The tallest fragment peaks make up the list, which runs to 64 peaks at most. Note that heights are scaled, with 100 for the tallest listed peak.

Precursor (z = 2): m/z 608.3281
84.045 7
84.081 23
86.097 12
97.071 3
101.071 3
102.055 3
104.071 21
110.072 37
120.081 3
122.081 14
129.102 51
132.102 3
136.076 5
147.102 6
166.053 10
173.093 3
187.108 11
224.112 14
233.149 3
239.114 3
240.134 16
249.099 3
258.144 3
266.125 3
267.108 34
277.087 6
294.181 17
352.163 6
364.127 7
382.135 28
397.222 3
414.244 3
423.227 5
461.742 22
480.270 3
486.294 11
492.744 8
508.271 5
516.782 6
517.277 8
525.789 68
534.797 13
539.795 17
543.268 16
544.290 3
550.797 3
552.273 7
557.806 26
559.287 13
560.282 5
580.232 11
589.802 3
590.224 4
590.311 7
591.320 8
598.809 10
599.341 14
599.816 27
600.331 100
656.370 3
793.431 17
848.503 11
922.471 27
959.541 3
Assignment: KERELHEKF
Reliability: 0.99
Other candidates: -
Molecular formula: C54H86N16O16
Theoretical neutral mass: 1214.6408 Da
Mass error: +0.7 ppm
Explained intensity: 38%
Bonds covered: 7 of 8
Source protein: Septin-8 (SEPTIN8, Q92599)
Location: 362-370
Order not fixed by the main ion series: E4-L5
Fragment annotation:
b8 2+	525.789
H immonium	110.072
b7	922.471
parent-NH3 2+	599.816
K-NH3 immonium	84.081
b7 2+	461.742
b6	793.431
y2	294.181
b2-H2O	240.134
L/I immonium	86.097
b8-NH3 2+	517.277
E-H2O immonium	84.045
b8-H2O 2+	516.782
y3	423.227
y4	560.282
b5	656.370
b6 2+	397.222
y8 2+	544.290
b2	258.144
E immonium	102.055
F immonium	120.081
b3	414.244

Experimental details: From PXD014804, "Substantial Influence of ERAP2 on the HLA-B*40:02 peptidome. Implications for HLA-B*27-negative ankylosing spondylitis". Species of origin: Homo sapiens. Experimental condition: strain: HMy2.C1R transfected with HLA-B*40:02; material: B lymphoblastoid cells; extract: HLA class I-bound peptides (W6/32 immunoaffinity, acid elution). These peptides were analyzed without prior protease digestion. Fragmentation: HCD; instrument: Q Exactive.